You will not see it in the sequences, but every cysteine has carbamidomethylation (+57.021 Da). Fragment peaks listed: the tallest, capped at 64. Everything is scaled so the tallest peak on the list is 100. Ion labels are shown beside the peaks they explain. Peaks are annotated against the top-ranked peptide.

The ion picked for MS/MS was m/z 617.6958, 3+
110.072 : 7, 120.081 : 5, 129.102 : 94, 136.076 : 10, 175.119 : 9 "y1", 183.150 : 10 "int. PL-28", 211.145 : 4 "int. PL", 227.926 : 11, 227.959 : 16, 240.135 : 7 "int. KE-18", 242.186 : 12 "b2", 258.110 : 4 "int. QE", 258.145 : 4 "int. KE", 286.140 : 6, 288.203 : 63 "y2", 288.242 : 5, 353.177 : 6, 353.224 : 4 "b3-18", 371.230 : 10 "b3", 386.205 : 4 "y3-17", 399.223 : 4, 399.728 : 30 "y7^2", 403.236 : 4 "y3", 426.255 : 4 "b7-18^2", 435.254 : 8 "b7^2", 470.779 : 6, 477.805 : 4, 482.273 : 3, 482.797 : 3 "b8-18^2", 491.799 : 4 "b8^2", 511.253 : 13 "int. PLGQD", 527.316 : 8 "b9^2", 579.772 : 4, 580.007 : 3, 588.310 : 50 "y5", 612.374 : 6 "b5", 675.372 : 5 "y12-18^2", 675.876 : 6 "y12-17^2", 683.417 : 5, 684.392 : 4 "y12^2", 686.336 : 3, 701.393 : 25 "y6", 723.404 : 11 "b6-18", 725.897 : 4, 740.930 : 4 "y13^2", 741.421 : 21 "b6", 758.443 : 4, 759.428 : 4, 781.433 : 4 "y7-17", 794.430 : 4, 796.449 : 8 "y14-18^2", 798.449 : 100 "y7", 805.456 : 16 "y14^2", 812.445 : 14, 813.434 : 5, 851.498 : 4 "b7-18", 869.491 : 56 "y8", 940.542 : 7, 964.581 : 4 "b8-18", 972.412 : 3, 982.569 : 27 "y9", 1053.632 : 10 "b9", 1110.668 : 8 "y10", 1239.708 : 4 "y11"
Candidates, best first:
- LKELQEKLAPLGQDIR: 0.99
Calculated monoisotopic mass: 1850.0625 Da
Precursor mass error: +1.6 ppm
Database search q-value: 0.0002
Neutral mass: 1850.066 Da

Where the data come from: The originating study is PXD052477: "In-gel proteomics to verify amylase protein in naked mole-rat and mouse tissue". The study's record names Mus musculus and Heterocephalus glaber. Sample conditions: extract: in-gel tryptic digest. Digestion was done with trypsin. Note that the data were acquired on Orbitrap Exploris 480 with HCD fragmentation.